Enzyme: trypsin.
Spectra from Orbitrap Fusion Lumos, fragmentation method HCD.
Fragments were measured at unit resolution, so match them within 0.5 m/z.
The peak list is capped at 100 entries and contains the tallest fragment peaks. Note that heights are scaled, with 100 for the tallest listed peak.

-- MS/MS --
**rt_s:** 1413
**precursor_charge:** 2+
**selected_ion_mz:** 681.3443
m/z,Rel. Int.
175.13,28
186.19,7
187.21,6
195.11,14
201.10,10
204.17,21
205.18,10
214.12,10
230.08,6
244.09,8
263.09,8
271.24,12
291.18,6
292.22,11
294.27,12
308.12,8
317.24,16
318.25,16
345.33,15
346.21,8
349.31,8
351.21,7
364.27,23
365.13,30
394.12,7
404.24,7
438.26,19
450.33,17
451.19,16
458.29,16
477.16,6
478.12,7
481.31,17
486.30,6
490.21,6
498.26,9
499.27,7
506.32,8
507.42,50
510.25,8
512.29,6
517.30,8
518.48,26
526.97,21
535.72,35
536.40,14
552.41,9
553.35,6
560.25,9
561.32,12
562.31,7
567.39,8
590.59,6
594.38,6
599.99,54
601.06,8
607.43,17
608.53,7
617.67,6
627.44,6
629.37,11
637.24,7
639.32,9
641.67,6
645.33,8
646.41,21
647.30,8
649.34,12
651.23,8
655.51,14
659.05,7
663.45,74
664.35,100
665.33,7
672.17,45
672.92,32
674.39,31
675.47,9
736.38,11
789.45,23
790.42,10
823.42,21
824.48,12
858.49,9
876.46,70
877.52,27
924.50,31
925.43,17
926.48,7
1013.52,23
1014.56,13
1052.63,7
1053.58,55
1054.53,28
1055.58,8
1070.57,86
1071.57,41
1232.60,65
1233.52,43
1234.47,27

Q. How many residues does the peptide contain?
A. 12 residues long.

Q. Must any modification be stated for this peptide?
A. No reportable modification.

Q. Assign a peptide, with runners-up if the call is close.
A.
  YKGHSDISEGLR, 99%

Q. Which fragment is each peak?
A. 1070.57 y10, 876.46 y8, 599.99 y11 2+, 507.42 y9 2+, 672.17 p-H2O 2+, 1071.57 y10 isotope, 535.72 y10 2+, 674.39 y6, 175.13 y1, 877.52 y8 isotope, 1013.52 y9, 789.45 y7, 458.29 a4, 345.33 y3, 1014.56 y9 isotope, 561.32 y5, 292.22 b2, 790.42 y7 isotope, 675.47 y6 isotope, 858.49 y8-H2O, 349.31 b3, 1052.63 y10-H2O, 486.30 b4

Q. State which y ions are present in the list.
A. y1, y3, y5, y6, y7, y8, y9, y10 and y11.

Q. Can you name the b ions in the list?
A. b2, b3 and b4.